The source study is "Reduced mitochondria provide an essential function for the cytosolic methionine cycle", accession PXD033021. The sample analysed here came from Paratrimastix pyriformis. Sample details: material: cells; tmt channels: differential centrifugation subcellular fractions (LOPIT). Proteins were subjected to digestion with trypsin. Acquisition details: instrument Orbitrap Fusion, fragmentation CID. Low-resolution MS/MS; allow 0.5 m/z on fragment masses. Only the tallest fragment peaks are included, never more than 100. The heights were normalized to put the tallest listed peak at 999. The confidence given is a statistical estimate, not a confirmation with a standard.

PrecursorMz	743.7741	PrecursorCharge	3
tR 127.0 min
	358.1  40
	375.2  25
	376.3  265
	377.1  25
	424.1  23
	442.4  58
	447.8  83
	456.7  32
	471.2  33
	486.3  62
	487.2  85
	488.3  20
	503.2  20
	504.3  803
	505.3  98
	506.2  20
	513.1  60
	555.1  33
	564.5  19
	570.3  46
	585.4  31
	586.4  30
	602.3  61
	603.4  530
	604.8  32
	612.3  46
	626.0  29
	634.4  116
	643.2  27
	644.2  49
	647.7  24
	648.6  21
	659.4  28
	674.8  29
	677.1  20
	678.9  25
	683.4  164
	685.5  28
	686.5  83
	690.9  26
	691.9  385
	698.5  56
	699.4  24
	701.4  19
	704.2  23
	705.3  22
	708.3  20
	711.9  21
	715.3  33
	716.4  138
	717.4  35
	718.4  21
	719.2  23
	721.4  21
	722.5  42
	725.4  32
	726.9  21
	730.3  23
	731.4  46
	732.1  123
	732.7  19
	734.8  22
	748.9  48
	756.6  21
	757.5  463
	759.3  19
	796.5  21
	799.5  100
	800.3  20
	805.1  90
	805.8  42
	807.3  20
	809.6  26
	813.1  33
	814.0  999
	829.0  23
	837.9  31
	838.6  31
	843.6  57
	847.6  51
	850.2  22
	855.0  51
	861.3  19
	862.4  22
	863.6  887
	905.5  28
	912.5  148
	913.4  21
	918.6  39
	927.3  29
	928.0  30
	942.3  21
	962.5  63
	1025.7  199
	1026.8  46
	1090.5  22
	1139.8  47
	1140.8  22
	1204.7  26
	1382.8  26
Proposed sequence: (tmt)-LVQQTLLNQDMLVQK(tmt)
Reliability: 99%
Mods: a TMT 6/10/11-plex tag on the N-terminus and a TMT 6/10/11-plex tag on K15
Molecular formula: C93[13C]8H175N23[15N]2O28S
Monoisotopic mass: 2228.2968 Da
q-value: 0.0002
Observed mass: 2228.300 Da
Fragment assignments: 376.3 = y1, 504.3 = y2, 603.4 = y3, 847.6 = y5, 962.5 = y6, 1090.5 = y7, 1204.7 = y8, 659.4 = y9^2+, 442.4 = b2, 799.5 = b5, 912.5 = b6, 1025.7 = b7, 1139.8 = b8, 634.4 = b9^2+, 1382.8 = b10, 691.9 = b10^2+, 757.5 = b11^2+, 814.0 = b12^2+, 863.6 = b13^2+, 486.3 = y2-H2O, 487.2 = y2-NH3, 585.4 = y3-H2O, 805.1 = b12-H2O^2+, 716.4 = y10^2+ or y4, 377.1 = y1 13C, 488.3 = y2-NH3 13C, 505.3 = y2 13C, 800.3 = b5 13C, 913.4 = b6 13C, 1026.8 = b7 13C, 1140.8 = b8 13C